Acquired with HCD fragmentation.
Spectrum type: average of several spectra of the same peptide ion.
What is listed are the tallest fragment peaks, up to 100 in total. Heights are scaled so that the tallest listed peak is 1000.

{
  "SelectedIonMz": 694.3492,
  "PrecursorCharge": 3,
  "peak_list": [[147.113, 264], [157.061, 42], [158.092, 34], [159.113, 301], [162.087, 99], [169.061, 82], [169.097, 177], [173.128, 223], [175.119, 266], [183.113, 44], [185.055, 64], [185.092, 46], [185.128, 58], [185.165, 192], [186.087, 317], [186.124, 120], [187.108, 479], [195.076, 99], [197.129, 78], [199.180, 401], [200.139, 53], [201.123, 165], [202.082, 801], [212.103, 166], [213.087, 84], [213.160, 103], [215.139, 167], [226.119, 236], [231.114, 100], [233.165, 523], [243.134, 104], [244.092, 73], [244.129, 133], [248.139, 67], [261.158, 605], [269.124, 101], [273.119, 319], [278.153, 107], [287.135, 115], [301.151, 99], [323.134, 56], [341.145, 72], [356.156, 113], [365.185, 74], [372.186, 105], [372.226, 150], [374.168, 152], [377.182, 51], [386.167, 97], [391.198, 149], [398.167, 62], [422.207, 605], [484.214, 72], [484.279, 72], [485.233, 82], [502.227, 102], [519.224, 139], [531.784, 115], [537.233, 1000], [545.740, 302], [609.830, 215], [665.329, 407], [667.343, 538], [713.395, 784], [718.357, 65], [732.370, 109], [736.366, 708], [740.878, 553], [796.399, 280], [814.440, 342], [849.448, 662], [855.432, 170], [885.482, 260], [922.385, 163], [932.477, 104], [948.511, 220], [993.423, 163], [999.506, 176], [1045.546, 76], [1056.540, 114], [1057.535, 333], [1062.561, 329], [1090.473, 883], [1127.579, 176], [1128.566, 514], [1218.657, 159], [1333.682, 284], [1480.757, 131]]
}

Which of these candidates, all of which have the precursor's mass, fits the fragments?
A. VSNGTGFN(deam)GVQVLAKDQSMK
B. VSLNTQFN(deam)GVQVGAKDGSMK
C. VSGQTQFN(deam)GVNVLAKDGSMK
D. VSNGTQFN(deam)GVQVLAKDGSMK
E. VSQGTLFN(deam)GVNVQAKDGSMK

Answer: C
b and y ions matched to peaks: 6 for A, 9 for B, 22 for C, 12 for D and 11 for E.

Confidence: secure
Peak assignments: y_1+ at 147.113, internal-GQ-CO at 158.092, a_2+ at 159.113, b_2-H2O+ at 169.097, internal-LA at 185.128, internal-VL-CO at 185.165, internal-GQ at 186.087, b_2+ at 187.108, internal-AK at 200.139, internal-VL at 213.160, b_3-H2O+ at 226.119, b_3+ at 244.129, y_5++ at 269.124, internal-SGQ at 273.119, y_2+ at 278.153, internal-GQT at 287.135, internal-KDG at 301.151, y_3+ at 365.185, b_4+ at 372.186, internal-SGQT at 374.168, internal-TQF at 377.182, internal-N(deam)GVN at 386.167, y_4+ at 422.207, y_5-H2O+ at 519.224, y_10++ at 531.784, y_5+ at 537.233, y_12++ at 609.830, y_6+ at 665.329, y_13++ at 667.343, y_7-H2O+ at 718.357, y_14-NH3++ at 732.370, y_7+ at 736.366, y_14++ at 740.878, y_15-NH3++ at 796.399, y_8+ at 849.448, y_16++ at 855.432, y_9+ at 948.511, y_10+ at 1062.561, y_12+ at 1218.657, y_13+ at 1333.682, y_14+ at 1480.757